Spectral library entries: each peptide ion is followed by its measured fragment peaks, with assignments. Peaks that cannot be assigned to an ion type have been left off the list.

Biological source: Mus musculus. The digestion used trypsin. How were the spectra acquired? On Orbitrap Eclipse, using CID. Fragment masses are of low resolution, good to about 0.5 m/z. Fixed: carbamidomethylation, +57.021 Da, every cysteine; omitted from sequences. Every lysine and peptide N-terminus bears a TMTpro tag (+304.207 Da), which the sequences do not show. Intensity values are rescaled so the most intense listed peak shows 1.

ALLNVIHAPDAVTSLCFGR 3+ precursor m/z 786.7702
  408.2/0.098 <b5 2+>
  533.6/0.980 <b7 2+>
  539.2/0.038 <y4>
  568.9/0.552 <b8 2+>
  602.4/0.042 <b3>
  647.6/0.085 <y12 2+>
  674.9/0.095 <b10 2+>
  710.3/0.071 <b11 2+>
  715.7/0.114 <y13 2+>
  716.5/0.515 <b4>
  717.5/0.097 <b4 isotope>
  760.0/0.121 <b12 2+>
  772.2/0.087 <y14 2+>
  815.5/0.317 <b5>
  816.5/0.135 <b5 isotope>
  840.5/0.096 <y7>
  841.4/0.065 <y7 isotope>
  928.6/0.713 <b6>
  929.6/0.369 <b6 isotope>
  939.4/0.040 <y8>
  1010.5/0.149 <y9>
  1011.4/0.080 <y9 isotope>
  1222.5/1.000 <y11>
  1293.5/0.226 <y12>
  1430.6/0.058 <y13>
Confidence: 0.99